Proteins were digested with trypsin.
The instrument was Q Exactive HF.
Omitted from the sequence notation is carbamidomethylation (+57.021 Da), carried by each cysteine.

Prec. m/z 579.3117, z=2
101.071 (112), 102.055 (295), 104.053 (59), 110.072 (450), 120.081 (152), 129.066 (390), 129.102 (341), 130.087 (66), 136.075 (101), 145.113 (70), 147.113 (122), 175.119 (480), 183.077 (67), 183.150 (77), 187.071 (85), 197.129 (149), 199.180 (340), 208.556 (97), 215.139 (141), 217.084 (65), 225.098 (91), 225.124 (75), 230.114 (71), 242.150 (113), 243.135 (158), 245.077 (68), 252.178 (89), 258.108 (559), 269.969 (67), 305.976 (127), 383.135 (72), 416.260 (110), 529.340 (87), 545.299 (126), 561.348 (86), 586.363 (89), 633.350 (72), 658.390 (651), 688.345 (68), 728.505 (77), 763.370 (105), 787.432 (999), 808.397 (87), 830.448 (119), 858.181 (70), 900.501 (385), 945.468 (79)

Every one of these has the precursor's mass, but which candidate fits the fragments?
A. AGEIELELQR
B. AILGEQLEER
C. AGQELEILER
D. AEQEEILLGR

Answer: A

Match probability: 0.99
Peak labels: 101.07: a2 | 102.06: imm E | 129.07: b2 | 175.12: y1 | 187.07: internal GE | 215.14: internal EI-CO | 225.12: internal EI-H2O | 230.11: a3 | 242.15: internal LQ | 243.14: internal EI | 258.11: b3 | 416.26: y3 | 545.30: y4 | 658.39: y5 | 787.43: y6 | 900.50: y7